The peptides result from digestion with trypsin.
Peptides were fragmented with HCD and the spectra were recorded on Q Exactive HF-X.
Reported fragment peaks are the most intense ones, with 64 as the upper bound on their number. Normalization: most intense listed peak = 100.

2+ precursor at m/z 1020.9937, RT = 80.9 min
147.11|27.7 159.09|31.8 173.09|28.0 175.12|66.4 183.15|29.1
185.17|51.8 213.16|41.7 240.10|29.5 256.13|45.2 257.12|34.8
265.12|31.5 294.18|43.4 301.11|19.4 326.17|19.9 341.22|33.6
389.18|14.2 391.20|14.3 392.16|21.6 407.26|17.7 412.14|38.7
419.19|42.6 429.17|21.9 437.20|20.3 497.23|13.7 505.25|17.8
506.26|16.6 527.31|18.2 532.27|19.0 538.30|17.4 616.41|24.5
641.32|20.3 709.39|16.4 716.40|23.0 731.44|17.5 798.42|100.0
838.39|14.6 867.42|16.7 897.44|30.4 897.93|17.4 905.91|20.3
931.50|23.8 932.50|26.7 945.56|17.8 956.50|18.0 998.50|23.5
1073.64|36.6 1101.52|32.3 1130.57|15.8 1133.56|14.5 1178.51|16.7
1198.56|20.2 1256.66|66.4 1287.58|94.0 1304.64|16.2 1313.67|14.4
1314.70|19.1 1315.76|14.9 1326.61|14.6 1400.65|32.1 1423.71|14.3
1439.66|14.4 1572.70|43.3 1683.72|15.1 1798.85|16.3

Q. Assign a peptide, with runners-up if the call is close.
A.
#1 VLQQGDIGECAEPYMIFK, confident

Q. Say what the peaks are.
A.
y(1) 147.11
y(2) 294.18
y(3) 407.26
y(4) 538.30
y(6) 798.42
y(8) 998.50
y(9) 1101.52
y(11) 1287.58
y(12) 1400.65
y(14) 1572.70
b(2) 213.16
b(3) 341.22
b(6) 641.32
y(15)-NH3 1683.72
y(16)-H2O++ 905.91
a(2) 185.17
internal QGD 301.11
internal PYM 392.16
internal QQGD 429.17
internal PYMI 505.25

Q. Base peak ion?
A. The peak at m/z 798.42 is assigned to y(6), which represents the last 6 residues (PYMIFK), charge 1+.

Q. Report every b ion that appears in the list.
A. b2, b3 and b6.

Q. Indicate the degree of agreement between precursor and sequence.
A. The computed m/z is 1020.9921; the error is therefore +1.6 ppm.